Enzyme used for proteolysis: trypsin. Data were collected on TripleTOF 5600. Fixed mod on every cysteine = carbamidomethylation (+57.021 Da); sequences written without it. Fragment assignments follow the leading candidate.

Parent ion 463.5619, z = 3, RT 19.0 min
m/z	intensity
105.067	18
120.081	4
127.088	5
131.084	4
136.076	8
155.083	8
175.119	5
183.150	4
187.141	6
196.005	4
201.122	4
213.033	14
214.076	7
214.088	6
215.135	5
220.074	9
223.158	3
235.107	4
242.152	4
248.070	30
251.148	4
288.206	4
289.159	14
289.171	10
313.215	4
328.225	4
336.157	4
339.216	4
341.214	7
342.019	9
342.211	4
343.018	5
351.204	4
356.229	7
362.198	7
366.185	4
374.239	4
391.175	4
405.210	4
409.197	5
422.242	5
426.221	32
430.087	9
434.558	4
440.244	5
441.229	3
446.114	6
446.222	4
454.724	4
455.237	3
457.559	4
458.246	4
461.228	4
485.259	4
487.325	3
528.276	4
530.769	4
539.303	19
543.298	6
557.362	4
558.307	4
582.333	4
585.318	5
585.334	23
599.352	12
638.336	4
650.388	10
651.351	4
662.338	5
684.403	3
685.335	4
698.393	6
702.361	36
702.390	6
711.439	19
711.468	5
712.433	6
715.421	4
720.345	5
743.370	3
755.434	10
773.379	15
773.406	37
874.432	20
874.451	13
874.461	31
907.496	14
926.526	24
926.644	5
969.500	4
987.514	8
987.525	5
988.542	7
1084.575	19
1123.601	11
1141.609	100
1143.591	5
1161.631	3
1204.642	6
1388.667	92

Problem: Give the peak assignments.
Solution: y1 +R at 175.12 | y3 +GG at 289.16 | y4 +H at 426.22 | y5 +L at 539.30 | y6 +Y at 702.36 | y7 +A at 773.41 | y8 +T at 874.45 | y9 +L at 987.53 | y10 +P at 1084.58 | y10^3 at 362.20 | y11 +G at 1141.61 | b2 +SC at 248.07 | y4-NH3 at 409.20 | y6-NH3 at 685.34 | y9-H2O^2 at 485.26 | y11-H2O at 1123.60 | a2 at 220.07 | precursor-H2O^3 at 457.56 | precursor at 1388.67 | int TAY at 336.16 | imm(Y) at 136.08

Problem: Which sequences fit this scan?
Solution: SCGPLTAYLHGGR (confidence 99%)